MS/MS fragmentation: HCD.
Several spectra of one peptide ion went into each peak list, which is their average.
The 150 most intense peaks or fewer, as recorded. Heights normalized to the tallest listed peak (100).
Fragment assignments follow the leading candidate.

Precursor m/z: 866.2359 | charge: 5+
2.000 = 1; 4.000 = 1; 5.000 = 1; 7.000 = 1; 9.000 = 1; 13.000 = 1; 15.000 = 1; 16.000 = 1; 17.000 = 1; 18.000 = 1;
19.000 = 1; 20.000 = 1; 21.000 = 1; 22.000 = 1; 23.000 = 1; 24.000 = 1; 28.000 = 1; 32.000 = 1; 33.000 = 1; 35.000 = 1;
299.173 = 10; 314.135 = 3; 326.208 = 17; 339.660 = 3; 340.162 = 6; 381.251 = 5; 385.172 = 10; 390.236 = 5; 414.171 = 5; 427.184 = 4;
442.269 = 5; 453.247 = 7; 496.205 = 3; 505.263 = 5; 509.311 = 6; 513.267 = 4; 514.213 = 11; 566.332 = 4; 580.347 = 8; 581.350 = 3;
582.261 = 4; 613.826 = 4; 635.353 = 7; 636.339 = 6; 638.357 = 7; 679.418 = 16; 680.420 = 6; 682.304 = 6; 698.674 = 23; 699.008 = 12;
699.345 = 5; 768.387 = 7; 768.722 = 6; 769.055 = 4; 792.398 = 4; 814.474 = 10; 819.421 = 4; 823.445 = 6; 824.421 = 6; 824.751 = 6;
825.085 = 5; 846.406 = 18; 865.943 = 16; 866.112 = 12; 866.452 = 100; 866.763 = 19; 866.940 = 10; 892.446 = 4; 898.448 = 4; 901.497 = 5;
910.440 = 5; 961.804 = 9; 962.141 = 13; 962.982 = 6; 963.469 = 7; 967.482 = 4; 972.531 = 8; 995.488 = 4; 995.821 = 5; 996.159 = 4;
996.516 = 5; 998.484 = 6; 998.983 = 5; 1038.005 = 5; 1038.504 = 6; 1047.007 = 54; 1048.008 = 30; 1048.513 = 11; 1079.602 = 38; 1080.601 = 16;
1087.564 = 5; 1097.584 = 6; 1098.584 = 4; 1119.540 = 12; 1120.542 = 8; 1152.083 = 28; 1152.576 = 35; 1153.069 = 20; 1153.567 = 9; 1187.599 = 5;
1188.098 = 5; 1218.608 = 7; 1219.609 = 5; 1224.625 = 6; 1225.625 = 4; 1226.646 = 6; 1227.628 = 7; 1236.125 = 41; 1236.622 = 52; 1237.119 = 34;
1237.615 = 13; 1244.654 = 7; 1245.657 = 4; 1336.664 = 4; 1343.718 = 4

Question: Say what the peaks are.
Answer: 390.236 (y3 +DKK), 505.263 (y4 +D), 814.474 (y7 +PLV), 901.497 (y8 +S), 972.531 (y9 +A), 1087.564 (y10 +D), 1224.625 (y11 +H), 898.448 (y16²⁺), 998.484 (y18²⁺ +AE), 1047.007 (y19²⁺ +P), 1152.083 (y21²⁺ +PL), 768.387 (y21³⁺), 1187.599 (y22²⁺ +A), 1236.125 (y23²⁺ +P), 824.421 (y23³⁺), 961.804 (y27³⁺), 995.488 (y28³⁺ +T), 299.173 (b3 +IGQ), 509.311 (b5 +PL), 580.347 (b6 +A), 679.418 (b7 +V), 1097.584 (b11), 1244.654 (b12 +F), 1343.718 (b13 +V), 1038.005 (y19-H2O²⁺), 1226.646 (b12-H2O), 1227.628 (b12-NH3), 314.135 (int. TPD), 381.251 (int. PLAV), 385.172 (int. TPDA), 427.184 (int. PAEE), 581.350 (b6 isotope), 680.420 (b7 isotope), 768.722 (y21³⁺ isotope), 769.055 (y21³⁺ 2nd isotope), 824.751 (y23³⁺ isotope), 825.085 (y23³⁺ 2nd isotope), 962.141 (y27³⁺ isotope), 995.821 (y28³⁺ isotope), 996.159 (y28³⁺ 2nd isotope), 998.983 (y18²⁺ isotope), 1038.504 (y19-H2O²⁺ isotope), 1098.584 (b11 isotope), 1152.576 (y21²⁺ isotope), 1153.069 (y21²⁺ 2nd isotope), 1153.567 (y21²⁺ 3rd isotope), 1188.098 (y22²⁺ isotope), 1225.625 (y11 isotope), 1236.622 (y23²⁺ isotope), 1237.119 (y23²⁺ 2nd isotope), 1237.615 (y23²⁺ 3rd isotope), 1245.657 (b12 isotope)

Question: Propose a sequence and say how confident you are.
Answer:
- IGQPLAVSTETFVTPDAEPAPLPAEEIEAEHDASPLVDDKK (0.99)

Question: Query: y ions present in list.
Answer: y3, y4, y7, y8, y9, y10, y11, y16, y18, y19, y21, y22, y23, y27 and y28.